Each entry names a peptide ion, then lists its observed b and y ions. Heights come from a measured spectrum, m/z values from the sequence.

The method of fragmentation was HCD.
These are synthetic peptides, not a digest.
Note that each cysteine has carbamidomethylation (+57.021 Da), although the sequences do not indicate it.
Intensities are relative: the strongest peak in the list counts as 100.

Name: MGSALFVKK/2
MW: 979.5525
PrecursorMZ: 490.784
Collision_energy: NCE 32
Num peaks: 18
147.113 25 y1+
189.069 33 b2+
275.208 32 y2+
276.101 20 b3+
317.718 2 y5++
347.138 5 b4+
353.237 2 y6++
374.276 16 y3+
396.753 9 y7++
425.263 14 y8++
460.222 4 b5+
521.345 31 y4+
607.291 2 b6+
634.429 27 y5+
705.466 17 y6+
706.359 1 b7+
792.498 33 y7+
849.519 100 y8+

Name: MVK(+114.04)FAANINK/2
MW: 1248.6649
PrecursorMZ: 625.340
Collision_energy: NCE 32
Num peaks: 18
147.113 15 y1+
231.116 20 b2+
261.156 40 y2+
374.240 15 y3+
473.254 50 b3+
488.283 17 y4+
510.285 39 y8++
559.320 33 y5+
559.819 14 y9++
620.322 6 b4+
630.357 60 y6+
691.360 3 b5+
762.397 5 b6+
777.425 100 y7+
876.440 6 b7+
989.524 6 b8+
1019.563 68 y8+
1118.632 8 y9+

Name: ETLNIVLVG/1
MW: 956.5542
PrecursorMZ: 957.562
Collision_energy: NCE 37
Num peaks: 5
231.098 49 b2+
344.182 41 b3+
458.225 100 b4+
571.309 74 b5+
670.377 15 b6+

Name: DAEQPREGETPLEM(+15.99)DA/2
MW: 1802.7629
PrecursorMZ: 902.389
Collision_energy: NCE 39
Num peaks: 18
187.071 100 b2+
205.082 53 y2+
316.114 58 b3+
352.117 74 y3+
444.173 15 b4+
481.160 7 y4+
662.312 4 b12++
691.297 37 y6+
697.326 31 b6+
792.344 5 y7+
809.357 5 y14++
826.369 19 b7+
883.390 15 b8+
1012.433 93 b9+
1113.481 78 b10+
1323.618 19 b12+
1360.605 3 y12+
1452.660 8 b13+